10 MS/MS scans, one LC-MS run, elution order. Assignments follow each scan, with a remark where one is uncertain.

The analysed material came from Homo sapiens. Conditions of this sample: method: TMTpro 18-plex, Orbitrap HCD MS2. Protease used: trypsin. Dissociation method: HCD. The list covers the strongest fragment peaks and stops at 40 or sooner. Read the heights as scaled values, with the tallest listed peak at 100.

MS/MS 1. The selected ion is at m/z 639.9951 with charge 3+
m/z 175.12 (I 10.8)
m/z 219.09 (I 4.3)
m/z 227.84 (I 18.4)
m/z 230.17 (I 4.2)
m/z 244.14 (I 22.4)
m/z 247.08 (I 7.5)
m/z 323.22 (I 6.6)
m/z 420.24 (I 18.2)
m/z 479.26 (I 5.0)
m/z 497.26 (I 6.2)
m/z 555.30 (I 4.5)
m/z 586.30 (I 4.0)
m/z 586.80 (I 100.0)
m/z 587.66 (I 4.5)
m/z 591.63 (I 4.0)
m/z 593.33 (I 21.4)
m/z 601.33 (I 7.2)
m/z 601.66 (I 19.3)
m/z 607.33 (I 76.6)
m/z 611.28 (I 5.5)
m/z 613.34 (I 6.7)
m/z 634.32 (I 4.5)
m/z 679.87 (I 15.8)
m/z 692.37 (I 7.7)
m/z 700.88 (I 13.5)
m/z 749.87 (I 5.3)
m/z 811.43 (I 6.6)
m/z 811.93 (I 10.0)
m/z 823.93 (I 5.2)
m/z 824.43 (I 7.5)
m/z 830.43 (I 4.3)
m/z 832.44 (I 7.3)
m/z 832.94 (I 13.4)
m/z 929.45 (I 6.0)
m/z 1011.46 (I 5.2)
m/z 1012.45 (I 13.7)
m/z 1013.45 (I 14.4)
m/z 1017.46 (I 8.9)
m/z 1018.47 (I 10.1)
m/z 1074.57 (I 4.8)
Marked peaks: 607.33 [prec-H3PO4^3], 420.24 [b1], 1013.45 [y8-NH3], 700.88 [y12-H3PO4^2], 175.12 [y1], 497.26 [y4], 749.87 [y12^2], 479.26 [b6-H3PO4^2], 634.32 [prec-NH3^3]
Leading candidate: (+304.21)-DQRPSS(+79.97)PIRHQGR
Estimated confidence: 0.70
Alternative assignments: (+304.21)-DQRPS(+79.97)SPIRHQGR (0.20)
These differ only in where the modification sits.

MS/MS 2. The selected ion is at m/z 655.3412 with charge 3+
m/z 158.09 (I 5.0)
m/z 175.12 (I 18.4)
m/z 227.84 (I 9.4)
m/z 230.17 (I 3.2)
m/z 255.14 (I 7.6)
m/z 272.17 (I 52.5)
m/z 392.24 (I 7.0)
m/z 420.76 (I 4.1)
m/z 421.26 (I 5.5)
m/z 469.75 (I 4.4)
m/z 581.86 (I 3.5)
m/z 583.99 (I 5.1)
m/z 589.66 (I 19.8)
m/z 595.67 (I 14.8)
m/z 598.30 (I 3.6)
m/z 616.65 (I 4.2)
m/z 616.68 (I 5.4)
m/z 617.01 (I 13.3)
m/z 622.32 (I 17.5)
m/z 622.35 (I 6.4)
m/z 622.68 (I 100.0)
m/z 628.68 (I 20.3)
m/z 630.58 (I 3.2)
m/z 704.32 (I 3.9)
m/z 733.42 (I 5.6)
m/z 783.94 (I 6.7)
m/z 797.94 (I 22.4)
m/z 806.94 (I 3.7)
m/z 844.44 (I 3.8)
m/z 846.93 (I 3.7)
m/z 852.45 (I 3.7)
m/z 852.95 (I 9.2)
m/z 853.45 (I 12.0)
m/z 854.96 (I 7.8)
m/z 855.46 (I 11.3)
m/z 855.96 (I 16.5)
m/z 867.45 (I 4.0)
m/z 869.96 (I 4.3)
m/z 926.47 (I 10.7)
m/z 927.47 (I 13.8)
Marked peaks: 622.68 [prec-H3PO4^3], 272.17 [y2], 797.94 [b9-H3PO4^2], 175.12 [y1], 255.14 [y2-NH3], 622.35 [b5-NH3^2], 733.42 [b8-H3PO4^2], 158.09 [y1-NH3], 704.32 [y6], 846.93 [b9^2], 581.86 [b5-H3PO4^2]
Leading candidate: (+304.21)-RK(+304.21)EAS(+79.97)SSEEPR
Estimated confidence: 0.85
Molecular formula: C66[13C]14H137N20[15N]4O30P
Theoretical neutral mass: 1963.0021 Da
Backbone bonds with an ion: 3 of 10
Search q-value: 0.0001

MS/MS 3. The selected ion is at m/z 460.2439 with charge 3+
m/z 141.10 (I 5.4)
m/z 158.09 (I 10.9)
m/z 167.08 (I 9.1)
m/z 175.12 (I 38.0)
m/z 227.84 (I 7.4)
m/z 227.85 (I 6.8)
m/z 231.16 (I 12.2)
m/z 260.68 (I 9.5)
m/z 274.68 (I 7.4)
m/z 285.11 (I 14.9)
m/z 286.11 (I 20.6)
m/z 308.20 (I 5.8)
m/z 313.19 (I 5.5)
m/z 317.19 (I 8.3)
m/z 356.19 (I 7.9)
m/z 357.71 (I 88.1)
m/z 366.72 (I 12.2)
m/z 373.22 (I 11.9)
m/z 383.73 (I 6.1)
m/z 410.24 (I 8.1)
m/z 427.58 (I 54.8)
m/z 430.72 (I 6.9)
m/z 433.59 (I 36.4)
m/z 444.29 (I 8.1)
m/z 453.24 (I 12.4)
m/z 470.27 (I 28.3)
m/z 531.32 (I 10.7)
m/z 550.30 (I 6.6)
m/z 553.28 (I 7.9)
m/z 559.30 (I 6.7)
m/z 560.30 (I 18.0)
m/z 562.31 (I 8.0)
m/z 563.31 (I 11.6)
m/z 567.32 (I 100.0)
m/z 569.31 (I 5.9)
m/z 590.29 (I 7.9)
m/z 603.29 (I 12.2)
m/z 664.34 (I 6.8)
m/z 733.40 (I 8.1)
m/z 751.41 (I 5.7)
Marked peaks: 567.32 [y5], 357.71 [b4-H3PO4^2], 427.58 [prec-H3PO4^3], 175.12 [y1], 470.27 [y4], 453.24 [y4-NH3], 231.16 [b1^2], 373.22 [y3], 158.09 [y1-NH3], 531.32 [b2-NH3], 733.40 [y7-H3PO4], 356.19 [y3-NH3], 274.68 [b2^2], 550.30 [y5-NH3]
Leading candidate: (+304.21)-RSPS(+79.97)PPPTR
Estimated confidence: 0.95
Alternative assignments: (+304.21)-RS(+79.97)PSPPPTR (0.05)
These differ only in where the modification sits.
Molecular formula: C50[13C]7H97N16[15N]2O19P
Theoretical neutral mass: 1377.7091 Da
Backbone bonds with an ion: 6 of 8

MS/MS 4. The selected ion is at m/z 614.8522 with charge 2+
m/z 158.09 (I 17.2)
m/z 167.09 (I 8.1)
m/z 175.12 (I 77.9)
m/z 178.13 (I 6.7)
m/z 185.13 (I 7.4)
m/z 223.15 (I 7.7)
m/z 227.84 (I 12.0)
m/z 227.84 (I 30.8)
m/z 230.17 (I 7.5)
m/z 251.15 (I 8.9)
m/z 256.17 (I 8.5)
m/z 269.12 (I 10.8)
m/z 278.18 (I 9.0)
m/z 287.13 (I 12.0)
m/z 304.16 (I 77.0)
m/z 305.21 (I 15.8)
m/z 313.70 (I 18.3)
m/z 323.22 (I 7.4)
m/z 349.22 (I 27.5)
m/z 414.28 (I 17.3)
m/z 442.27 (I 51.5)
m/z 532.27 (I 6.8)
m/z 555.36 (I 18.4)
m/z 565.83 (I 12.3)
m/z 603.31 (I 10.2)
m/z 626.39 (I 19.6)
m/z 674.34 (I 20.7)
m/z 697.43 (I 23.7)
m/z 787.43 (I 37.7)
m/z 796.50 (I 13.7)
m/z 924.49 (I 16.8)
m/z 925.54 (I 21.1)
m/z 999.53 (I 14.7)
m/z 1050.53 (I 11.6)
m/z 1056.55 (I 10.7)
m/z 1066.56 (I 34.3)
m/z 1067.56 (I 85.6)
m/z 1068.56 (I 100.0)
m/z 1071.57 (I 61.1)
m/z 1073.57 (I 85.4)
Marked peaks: 175.12 [y1], 304.16 [y2], 442.27 [b1], 787.43 [y7], 349.22 [b4^2], 697.43 [b4], 925.54 [b6], 674.34 [y6], 626.39 [b3], 555.36 [b2], 414.28 [a1], 158.09 [y1-NH3], 305.21 [tag ion], 796.50 [b5], 287.13 [y2-NH3], 603.31 [y5], 256.17 [int(LAA)], 185.13 [int(LA)], 532.27 [y4]
Leading candidate: (+304.21)-HLAAVEER
Estimated confidence: 0.99
Molecular formula: C47[13C]7H90N14[15N]2O16
Theoretical neutral mass: 1227.6896 Da
Backbone bonds with an ion: 7 of 7
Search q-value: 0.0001

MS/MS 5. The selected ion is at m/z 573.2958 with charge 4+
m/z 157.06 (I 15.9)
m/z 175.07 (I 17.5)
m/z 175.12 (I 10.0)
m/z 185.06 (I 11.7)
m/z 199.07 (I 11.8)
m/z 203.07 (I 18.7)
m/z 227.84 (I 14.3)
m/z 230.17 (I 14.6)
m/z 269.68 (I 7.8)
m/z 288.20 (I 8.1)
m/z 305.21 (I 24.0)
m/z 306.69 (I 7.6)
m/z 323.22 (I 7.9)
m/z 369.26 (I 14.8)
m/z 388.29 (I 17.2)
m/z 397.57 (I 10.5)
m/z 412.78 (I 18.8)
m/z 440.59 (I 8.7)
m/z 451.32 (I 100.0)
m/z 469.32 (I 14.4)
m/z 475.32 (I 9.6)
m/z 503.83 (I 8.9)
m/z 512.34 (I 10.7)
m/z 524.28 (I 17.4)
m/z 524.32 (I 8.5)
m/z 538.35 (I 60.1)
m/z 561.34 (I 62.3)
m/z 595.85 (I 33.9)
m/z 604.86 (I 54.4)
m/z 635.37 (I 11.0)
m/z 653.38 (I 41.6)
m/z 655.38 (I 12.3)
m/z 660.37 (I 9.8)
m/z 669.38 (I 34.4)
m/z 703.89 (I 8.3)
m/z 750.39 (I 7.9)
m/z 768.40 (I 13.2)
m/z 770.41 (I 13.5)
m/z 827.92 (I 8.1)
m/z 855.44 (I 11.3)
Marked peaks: 451.32 [y1], 561.34 [b5-H3PO4^2], 538.35 [y2], 604.86 [b6-H3PO4^2], 653.38 [y3], 669.38 [b7-H3PO4^2], 305.21 [tag ion], 412.78 [b2^2], 203.07 [int(DS)], 175.07 [int(DS-CO)], 369.26 [b1^2], 469.32 [b3^2], 770.41 [b9-H3PO4^2], 768.40 [y4], 185.06 [int(DS-H2O)], 855.44 [y5], 635.37 [y3-H2O], 503.83 [b4-H3PO4^2], 827.92 [b10-H3PO4^2], 750.39 [y4-H2O], 269.68 [y2^2]
Leading candidate: (+304.21)-K(+304.21)SLS(+79.97)DSESDDSK(+304.21)
Estimated confidence: 0.95
Molecular formula: C74[13C]21H160N17[15N]6O38P
Theoretical neutral mass: 2289.1559 Da
Backbone bonds with an ion: 8 of 11
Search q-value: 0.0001

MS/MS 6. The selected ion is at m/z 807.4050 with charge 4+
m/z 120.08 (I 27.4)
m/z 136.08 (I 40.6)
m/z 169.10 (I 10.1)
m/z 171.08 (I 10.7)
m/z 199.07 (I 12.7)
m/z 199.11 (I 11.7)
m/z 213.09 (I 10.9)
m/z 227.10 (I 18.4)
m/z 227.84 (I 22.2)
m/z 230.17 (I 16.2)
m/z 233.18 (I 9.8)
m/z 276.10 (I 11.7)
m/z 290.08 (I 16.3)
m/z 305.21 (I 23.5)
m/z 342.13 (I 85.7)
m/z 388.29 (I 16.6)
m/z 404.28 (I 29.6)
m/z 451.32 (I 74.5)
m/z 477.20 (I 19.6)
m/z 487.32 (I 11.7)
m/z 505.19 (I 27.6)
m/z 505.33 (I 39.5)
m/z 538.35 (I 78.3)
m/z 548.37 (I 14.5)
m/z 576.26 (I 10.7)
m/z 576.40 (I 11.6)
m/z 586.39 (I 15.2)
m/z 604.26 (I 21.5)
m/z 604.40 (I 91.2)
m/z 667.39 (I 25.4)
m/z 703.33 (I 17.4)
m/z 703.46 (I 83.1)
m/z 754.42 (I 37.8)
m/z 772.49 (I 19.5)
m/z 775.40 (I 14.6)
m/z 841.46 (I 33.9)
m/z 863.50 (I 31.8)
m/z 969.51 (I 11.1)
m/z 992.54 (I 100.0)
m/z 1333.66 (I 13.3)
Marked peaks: 992.54 [b6], 604.40 [b3], 342.13 [int(PED)], 703.46 [b4], 538.35 [y2], 451.32 [y1], 136.08 [immonium Y], 505.33 [b2], 754.42 [y4], 841.46 [y5], 863.50 [b5], 404.28 [b1], 505.19 [int(PEDY)], 667.39 [y3], 305.21 [tag ion], 604.26 [int(PEDYV)], 227.10 [int(EP)], 703.33 [int(PEDYVV)], 290.08 [int(C(+57.02)E)], 586.39 [b3-H2O], 1333.66 [b9], 199.11 [int(EP-CO)], 487.32 [b2-H2O], 276.10 [int(M(+15.99)Q)], 576.40 [a3], 969.51 [y6]
Leading candidate: (+304.21)-VTVVC(+57.02)EPEDYVVVSTEM(+15.99)QSSESK(+304.21)
Estimated confidence: 0.99
Molecular formula: C125[13C]14H226N28[15N]4O50S2
Theoretical neutral mass: 3225.5918 Da
Backbone bonds with an ion: 13 of 22
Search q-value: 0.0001

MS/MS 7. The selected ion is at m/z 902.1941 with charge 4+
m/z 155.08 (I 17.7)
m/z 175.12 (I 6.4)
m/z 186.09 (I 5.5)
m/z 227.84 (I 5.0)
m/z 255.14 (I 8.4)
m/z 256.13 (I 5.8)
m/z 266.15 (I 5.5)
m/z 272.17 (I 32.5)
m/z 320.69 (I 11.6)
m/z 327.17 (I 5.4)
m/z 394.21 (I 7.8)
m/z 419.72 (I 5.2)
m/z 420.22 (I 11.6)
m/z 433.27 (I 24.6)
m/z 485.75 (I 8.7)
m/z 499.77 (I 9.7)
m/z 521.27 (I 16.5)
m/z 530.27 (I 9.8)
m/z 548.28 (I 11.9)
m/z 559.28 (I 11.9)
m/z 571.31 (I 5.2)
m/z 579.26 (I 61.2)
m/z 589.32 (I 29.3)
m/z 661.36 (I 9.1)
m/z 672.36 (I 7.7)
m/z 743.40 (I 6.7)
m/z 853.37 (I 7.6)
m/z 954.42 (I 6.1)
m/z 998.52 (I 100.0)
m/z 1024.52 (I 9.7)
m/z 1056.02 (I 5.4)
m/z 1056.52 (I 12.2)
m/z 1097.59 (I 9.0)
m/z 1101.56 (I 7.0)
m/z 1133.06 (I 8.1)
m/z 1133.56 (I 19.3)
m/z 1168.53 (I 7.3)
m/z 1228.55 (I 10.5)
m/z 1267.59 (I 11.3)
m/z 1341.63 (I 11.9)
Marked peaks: 998.52 [y10], 272.17 [y2], 589.32 [b3-H3PO4], 433.27 [b1], 1133.56 [y23^2 M+1], 155.08 [int(PG)], 1056.52 [y21^2 M+1], 548.28 [int(PGPPAQ)], 559.28 [y5], 1341.63 [b10], 420.22 [int(PGPPA)], 1228.55 [b9], 499.77 [y10^2], 1097.59 [y11], 255.14 [y2-NH3], 1133.06 [y23^2], 394.21 [int(PPAQ)], 672.36 [y6], 853.37 [b5-H2O], 743.40 [y7], 175.12 [y1], 954.42 [b6-H2O], 256.13 [int(PGT)], 186.09 [int(NA)], 266.15 [int(PPA)], 1056.02 [y21^2], 327.17 [int(PGTA)]
Leading candidate: (+304.21)-QSS(+79.97)PSTNAALPGPPAQLM(+15.99)DSSAVPGTALGTEPR
Estimated confidence: 0.70
Alternative assignments: (+304.21)-QS(+79.97)SPSTNAALPGPPAQLM(+15.99)DSSAVPGTALGTEPR (0.20)
These differ only in where the modification sits.

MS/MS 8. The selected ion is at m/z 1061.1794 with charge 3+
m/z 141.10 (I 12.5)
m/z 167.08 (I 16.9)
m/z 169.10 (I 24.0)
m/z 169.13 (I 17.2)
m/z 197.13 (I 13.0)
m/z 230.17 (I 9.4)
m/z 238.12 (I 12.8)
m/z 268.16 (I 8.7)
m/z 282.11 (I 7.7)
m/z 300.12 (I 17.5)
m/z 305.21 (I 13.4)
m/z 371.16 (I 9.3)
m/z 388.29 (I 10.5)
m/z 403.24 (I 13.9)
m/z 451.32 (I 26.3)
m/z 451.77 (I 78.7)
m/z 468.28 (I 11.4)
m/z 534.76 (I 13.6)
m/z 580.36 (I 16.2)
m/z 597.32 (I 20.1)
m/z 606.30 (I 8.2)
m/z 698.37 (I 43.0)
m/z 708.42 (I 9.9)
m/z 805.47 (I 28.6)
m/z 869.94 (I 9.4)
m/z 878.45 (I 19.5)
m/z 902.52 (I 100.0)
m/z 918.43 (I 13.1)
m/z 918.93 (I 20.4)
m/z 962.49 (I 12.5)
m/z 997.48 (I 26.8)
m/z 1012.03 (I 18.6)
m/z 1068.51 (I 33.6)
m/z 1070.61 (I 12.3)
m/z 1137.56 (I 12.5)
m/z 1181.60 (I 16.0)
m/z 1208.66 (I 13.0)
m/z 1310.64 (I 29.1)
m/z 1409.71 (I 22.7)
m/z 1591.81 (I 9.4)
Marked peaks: 902.52 [y5], 451.77 [y5^2], 698.37 [b3], 1068.51 [b7], 1310.64 [b9], 805.47 [y4], 997.48 [b6], 451.32 [y1], 169.10 [int(PA)], 1409.71 [b10], 597.32 [b2], 300.12 [int(PSD)], 580.36 [y2], 1181.60 [b8], 403.24 [y4^2], 305.21 [tag ion], 141.10 [int(PA-CO)], 1070.61 [y7], 468.28 [b1], 708.42 [y3], 1591.81 [b12-H3PO4], 371.16 [int(PSDA)], 282.11 [int(PSD-H2O)]
Leading candidate: (+304.21)-YETPSDAIEVIS(+79.97)PASS(+79.97)PAPPQEK(+304.21)
Estimated confidence: 0.65
Alternative assignments: (+304.21)-YETPSDAIEVIS(+79.97)PAS(+79.97)SPAPPQEK(+304.21) (0.15); (+304.21)-YETPSDAIEVISPAS(+79.97)S(+79.97)PAPPQEK(+304.21) (0.15)
These differ only in where the modification sits.

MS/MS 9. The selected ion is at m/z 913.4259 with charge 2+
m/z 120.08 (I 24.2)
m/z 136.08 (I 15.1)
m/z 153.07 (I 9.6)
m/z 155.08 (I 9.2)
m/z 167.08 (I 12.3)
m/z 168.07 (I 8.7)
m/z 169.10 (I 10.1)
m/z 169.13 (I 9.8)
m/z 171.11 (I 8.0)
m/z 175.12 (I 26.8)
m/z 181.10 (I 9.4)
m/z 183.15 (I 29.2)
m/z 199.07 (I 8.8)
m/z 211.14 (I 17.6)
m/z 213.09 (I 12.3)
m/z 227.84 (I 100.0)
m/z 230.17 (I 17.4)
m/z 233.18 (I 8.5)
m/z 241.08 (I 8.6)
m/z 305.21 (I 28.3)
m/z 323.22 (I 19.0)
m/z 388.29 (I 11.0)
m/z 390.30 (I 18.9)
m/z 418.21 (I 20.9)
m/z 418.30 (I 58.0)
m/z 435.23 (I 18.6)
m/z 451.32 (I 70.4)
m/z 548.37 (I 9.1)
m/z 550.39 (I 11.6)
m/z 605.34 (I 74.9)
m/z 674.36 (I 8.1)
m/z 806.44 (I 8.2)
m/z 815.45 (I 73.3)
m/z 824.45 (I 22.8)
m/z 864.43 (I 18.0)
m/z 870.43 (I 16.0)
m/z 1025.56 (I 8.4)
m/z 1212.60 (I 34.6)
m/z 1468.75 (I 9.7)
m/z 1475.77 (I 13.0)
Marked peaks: 605.34 [y5], 418.30 [b1], 305.21 [tag ion], 175.12 [y1], 418.21 [y3-NH3], 390.30 [a1], 435.23 [y3], 136.08 [immonium Y]
Leading candidate: (+304.21)-LPS(+79.97)LS(+79.97)GSDGIPYR
Estimated confidence: 0.75
Alternative assignments: (+304.21)-LPS(+79.97)LSGS(+79.97)DGIPYR (0.05); (+304.21)-LPSLS(+79.97)GS(+79.97)DGIPYR (0.05)
These differ only in where the modification sits.

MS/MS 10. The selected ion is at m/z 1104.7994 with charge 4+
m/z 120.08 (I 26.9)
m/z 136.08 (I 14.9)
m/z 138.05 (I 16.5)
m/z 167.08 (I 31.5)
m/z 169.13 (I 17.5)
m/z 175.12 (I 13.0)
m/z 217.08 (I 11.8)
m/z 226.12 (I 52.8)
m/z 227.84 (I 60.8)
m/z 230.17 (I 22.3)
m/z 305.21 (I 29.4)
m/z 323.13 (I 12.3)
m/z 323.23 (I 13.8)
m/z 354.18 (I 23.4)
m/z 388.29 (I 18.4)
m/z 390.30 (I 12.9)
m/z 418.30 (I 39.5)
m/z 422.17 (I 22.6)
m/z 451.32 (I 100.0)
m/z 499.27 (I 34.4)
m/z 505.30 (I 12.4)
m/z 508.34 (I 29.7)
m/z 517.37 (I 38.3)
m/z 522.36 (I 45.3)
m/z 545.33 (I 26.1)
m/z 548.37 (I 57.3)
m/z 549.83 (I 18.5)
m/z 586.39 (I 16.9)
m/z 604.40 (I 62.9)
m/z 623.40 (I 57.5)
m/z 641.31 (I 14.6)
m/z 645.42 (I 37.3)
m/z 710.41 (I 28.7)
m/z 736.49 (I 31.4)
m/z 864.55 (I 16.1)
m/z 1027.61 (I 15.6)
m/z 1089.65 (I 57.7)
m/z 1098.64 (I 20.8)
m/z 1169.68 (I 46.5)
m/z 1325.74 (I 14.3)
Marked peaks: 451.32 [y1], 604.40 [b3], 1089.65 [y7], 623.40 [y3], 226.12 [int(PQ)], 1169.68 [b10], 522.36 [y2], 418.30 [b1], 517.37 [b2], 736.49 [y4], 305.21 [tag ion], 545.33 [y7^2], 354.18 [int(PQQ)], 1098.64 [b9], 586.39 [b3-H2O], 864.55 [y5], 1027.61 [b8], 641.31 [int(PVSELD)], 1325.74 [b12-H3PO4], 390.30 [a1], 217.08 [int(SE)]
Leading candidate: (+304.21)-LVSPPASAAASS(+79.97)PSSS(+79.97)PSPQPVSELDLSSEPQQLTAK(+304.21)
Estimated confidence: 0.15
Alternative assignments: (+304.21)-LVSPPASAAASS(+79.97)PSSSPS(+79.97)PQPVSELDLSSEPQQLTAK(+304.21) (0.15); (+304.21)-LVSPPASAAASSPSSS(+79.97)PS(+79.97)PQPVSELDLSSEPQQLTAK(+304.21) (0.10)
These differ only in where the modification sits.